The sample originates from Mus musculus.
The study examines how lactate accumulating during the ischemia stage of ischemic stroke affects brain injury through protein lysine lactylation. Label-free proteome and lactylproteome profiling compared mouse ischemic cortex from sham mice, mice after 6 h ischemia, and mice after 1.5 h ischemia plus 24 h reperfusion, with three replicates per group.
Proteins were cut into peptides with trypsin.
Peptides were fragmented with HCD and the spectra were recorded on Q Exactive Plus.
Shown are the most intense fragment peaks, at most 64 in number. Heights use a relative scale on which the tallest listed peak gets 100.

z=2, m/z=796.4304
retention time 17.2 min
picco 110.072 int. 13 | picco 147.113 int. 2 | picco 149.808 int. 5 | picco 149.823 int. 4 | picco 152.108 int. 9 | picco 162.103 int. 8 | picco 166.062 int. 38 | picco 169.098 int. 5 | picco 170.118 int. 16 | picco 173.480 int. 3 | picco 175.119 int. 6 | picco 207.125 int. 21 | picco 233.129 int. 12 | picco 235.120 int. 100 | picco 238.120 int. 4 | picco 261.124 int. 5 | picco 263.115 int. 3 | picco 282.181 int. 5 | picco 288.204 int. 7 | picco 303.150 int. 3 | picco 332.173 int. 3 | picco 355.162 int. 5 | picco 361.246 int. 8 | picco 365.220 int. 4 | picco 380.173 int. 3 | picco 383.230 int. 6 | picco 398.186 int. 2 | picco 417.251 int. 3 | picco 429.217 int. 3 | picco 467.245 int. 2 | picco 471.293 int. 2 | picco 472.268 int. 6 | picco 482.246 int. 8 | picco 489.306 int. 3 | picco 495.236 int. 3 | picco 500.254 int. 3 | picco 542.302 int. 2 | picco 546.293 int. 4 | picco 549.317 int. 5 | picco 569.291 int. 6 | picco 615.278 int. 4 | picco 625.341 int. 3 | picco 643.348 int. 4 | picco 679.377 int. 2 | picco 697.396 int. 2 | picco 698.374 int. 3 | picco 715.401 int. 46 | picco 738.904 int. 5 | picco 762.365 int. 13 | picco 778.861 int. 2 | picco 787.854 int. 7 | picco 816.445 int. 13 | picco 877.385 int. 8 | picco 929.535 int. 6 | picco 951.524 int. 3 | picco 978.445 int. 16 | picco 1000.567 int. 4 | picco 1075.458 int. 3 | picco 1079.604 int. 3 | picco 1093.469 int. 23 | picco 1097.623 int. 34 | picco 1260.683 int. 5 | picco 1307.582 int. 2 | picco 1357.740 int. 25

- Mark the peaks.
  235.120: b_2, 715.401: y_5, 1097.623: y_9, 1357.740: y_11, 207.125: a_2, 110.072: imm(H), 816.445: y_6, 233.129: int PY-CO, 361.246: y_2, 569.291: int PEQK[hydroxyisobutyryl], 383.230: int PALT, 929.535: y_7, 261.124: int PY, 169.098: int PA, 738.904: y_12-H2O++, 355.162: int PEQ, 549.317: y_9++, 282.181: int PAL, 1260.683: y_10, 643.348: int PYPALT, 1000.567: y_8, 332.173: b_3, 489.306: y_3, 1079.604: y_9-H2O, 495.236: b_4, 429.217: int PYPA, 698.374: y_5-NH3, 398.186: int HPY, 471.293: y_3-H2O, 679.377: y_11++, 467.245: a_4, 542.302: int PYPAL, 147.113: y_1, 697.396: y_5-H2O

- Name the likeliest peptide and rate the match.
  PHPYPALTPEQK[hydroxyisobutyryl]K
Match probability: 90%
Close rivals: none

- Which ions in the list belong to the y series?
  y1, y2, y3, y5, y6, y7, y8, y9, y10 and y11.

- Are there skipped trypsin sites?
  None present.